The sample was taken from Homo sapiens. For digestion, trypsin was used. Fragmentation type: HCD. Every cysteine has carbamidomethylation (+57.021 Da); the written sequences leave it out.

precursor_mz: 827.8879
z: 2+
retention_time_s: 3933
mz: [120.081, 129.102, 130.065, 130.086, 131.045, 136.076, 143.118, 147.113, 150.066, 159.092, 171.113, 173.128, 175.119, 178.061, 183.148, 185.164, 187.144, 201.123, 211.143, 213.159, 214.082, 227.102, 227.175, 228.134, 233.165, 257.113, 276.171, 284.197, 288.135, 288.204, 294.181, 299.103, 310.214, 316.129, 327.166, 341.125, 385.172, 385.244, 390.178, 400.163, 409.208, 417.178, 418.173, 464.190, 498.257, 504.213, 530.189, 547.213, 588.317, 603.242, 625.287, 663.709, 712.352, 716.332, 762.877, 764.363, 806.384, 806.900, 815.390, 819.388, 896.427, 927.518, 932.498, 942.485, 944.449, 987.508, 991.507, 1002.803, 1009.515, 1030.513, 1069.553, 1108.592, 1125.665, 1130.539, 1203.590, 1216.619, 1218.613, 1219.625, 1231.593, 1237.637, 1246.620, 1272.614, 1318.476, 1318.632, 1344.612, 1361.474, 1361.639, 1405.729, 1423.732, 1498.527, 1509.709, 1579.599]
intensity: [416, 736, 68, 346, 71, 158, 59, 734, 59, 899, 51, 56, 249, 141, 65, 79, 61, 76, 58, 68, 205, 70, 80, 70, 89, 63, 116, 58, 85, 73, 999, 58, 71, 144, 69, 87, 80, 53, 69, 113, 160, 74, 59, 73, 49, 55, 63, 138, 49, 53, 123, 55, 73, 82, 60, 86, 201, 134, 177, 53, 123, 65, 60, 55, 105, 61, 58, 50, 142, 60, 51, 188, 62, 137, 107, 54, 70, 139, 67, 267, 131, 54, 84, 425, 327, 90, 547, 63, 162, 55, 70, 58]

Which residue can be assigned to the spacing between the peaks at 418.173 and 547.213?
The gap amounts to 129.040; the matching residue is glutamate (E) at residue mass 129.043.

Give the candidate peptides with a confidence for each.
1. (carb)-STWEVIRDSEDFK 99%

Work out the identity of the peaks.
120.081 is imm. F; 129.102 is y1-H2O; 130.086 is y1-NH3; 131.045 is b1; 147.113 is y1; 159.092 is imm. W; 214.082 is b2-H2O; 276.171 is y2-H2O; 294.181 is y2; 390.178 is a3; 400.163 is b3-H2O; 409.208 is y3; 417.178 is TWE internal; 418.173 is b3; 547.213 is b4; 625.287 is y5; 712.352 is y11^2; 762.877 is y12^2; 819.388 is prec-NH3^2; 896.427 is y7; 1030.513 is b8

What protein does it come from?
Calcium-activated chloride channel regulator 1 (CLCA1, A8K7I4), residues 271 to 283.

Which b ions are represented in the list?
b1, b3, b4 and b8.

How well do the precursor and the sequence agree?
Since the calculated m/z is 827.8890, the error works out to -1.3 ppm.